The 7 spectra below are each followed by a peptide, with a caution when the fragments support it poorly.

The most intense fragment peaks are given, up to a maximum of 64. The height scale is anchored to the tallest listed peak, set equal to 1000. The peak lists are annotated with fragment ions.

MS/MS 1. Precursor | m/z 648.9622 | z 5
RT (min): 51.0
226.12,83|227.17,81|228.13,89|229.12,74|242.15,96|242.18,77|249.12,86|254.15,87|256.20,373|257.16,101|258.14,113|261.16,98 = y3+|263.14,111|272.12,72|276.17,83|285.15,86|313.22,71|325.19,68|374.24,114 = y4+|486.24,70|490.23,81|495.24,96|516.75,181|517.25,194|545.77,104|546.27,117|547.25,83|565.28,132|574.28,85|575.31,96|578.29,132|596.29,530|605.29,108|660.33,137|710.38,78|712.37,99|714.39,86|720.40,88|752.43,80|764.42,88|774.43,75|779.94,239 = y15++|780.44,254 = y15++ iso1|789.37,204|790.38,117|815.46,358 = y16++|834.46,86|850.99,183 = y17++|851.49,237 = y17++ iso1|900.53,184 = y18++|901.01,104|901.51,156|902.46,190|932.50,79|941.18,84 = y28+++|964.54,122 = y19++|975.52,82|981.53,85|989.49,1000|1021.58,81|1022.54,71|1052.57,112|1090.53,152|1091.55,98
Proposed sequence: VAFTGSTEVGHLIQVAAGSSNLKRVTLELGGK with an M+1 precursor 90%
Elemental formula: C142H239N41O45
Measured neutral mass: 3239.775 Da (M+1 peak)

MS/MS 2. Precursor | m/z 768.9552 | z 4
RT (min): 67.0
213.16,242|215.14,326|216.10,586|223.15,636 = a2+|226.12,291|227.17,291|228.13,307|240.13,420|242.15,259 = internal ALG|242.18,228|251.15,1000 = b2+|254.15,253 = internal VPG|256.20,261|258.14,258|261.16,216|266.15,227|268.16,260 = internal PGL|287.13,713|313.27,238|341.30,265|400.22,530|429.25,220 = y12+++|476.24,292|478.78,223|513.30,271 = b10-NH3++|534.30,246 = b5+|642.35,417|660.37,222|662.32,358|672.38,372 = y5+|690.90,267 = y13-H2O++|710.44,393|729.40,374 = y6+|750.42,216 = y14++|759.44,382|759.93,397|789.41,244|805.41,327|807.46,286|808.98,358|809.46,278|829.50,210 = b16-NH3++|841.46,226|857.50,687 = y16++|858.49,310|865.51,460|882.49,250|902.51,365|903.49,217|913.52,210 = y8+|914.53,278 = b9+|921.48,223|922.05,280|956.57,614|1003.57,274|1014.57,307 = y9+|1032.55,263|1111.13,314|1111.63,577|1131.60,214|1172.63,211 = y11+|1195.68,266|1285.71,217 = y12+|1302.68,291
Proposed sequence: HLPSVPGLLKLFGLTTILSATALGFLAH[Carbamidomethyl]K 35%
Measured neutral mass: 3071.792 Da

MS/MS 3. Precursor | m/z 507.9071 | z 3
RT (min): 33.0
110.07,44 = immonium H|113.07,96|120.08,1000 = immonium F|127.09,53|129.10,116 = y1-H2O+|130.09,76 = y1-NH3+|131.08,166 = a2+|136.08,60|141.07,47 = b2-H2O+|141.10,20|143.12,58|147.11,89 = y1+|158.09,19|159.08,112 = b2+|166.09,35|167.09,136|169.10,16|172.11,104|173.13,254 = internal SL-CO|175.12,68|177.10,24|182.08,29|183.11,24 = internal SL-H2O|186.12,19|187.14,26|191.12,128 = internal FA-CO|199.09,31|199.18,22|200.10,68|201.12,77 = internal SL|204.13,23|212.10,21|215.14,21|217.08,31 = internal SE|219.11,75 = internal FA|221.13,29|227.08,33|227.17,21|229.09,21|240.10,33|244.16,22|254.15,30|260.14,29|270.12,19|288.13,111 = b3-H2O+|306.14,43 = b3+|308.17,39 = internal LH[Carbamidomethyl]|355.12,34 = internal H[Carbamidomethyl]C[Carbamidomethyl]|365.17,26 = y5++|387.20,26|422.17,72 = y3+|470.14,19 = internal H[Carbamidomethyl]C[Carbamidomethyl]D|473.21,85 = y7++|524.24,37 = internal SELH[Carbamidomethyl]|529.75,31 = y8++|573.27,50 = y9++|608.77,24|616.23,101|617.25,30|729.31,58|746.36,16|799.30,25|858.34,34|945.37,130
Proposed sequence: GTFASLSELH[Carbamidomethyl]C[Carbamidomethyl]DK 70%
Measured neutral mass: 1520.699 Da

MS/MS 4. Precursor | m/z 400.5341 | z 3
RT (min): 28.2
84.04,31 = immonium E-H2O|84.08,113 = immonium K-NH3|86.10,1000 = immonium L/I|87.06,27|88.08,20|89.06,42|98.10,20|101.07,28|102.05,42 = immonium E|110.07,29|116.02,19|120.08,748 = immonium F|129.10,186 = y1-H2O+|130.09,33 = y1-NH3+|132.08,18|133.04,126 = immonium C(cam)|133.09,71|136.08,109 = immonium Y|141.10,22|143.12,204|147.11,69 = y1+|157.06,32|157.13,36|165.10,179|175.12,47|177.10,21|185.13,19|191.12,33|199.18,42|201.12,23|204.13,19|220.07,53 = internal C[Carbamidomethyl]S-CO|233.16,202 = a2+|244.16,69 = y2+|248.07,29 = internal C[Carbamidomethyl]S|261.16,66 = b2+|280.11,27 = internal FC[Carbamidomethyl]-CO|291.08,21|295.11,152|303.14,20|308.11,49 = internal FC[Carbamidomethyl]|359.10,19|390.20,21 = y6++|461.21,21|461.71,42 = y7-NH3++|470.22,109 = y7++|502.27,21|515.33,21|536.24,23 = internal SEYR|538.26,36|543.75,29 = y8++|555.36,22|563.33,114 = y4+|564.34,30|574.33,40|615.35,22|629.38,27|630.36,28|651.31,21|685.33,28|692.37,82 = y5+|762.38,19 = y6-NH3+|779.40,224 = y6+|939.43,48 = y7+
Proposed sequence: LFC[Carbamidomethyl]SEYRPK 99%
Elemental formula: C54H82N14O15S
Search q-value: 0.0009
Measured neutral mass: 1198.580 Da
Peptide ends: one end was not made by the enzyme

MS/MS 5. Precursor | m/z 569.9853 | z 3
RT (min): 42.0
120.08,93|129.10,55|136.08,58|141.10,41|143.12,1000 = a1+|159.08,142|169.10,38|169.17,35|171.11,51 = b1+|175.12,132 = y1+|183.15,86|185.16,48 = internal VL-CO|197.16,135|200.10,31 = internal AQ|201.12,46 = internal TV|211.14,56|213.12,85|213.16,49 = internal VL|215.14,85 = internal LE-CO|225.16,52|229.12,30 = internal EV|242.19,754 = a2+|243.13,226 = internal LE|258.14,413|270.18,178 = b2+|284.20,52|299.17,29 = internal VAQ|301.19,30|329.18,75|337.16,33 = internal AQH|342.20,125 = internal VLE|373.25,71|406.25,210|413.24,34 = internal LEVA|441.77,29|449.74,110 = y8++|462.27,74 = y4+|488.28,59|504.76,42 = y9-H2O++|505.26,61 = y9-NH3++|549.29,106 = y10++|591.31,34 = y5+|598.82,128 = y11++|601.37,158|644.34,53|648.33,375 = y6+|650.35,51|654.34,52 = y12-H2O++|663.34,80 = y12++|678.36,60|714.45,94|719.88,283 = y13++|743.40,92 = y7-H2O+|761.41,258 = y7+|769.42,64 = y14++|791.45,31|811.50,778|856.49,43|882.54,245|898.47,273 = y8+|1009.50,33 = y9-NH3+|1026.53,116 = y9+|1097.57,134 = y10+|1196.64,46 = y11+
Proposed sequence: [Carbamidomethyl]-LVLEVAQHLGESTVR 80%
Measured neutral mass: 1706.934 Da

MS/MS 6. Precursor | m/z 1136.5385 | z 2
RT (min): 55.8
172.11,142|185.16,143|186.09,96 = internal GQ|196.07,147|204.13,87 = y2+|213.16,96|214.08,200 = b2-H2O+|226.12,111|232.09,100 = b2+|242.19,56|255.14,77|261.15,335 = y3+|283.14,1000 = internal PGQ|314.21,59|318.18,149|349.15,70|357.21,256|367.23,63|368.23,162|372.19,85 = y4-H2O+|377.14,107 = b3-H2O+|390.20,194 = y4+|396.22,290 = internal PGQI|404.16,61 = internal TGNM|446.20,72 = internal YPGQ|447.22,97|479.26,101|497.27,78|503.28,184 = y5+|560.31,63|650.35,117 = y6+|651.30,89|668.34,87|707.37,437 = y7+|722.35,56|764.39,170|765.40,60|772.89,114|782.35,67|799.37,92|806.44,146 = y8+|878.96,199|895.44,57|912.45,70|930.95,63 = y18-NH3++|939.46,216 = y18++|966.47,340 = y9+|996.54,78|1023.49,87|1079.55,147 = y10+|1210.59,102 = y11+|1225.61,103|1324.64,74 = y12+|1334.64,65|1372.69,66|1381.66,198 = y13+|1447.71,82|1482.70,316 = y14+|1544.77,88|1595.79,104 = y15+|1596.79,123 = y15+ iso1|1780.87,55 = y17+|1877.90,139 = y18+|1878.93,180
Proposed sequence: [Carbamidomethyl]-SSYPGQITGNMIC[Carbamidomethyl]VGFLEGGK 70%
Measured neutral mass: 2271.062 Da

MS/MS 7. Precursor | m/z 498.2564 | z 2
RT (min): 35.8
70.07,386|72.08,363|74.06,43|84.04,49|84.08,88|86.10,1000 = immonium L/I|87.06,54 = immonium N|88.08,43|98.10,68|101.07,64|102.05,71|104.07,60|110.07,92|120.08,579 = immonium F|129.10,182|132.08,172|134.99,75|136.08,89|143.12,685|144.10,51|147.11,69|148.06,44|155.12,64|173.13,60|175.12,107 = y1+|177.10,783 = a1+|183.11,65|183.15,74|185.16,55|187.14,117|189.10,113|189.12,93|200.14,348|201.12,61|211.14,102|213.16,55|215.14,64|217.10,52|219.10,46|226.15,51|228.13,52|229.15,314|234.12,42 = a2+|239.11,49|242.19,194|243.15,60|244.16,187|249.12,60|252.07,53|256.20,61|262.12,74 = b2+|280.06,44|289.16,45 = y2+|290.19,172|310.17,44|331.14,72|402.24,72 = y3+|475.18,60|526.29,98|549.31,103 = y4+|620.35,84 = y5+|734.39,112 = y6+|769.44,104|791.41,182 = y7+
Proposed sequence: [Carbamidomethyl]-FGNAFLNR 70%
Measured neutral mass: 994.498 Da

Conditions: Digestion enzyme: trypsin. Tandem mass spectra were obtained by HCD.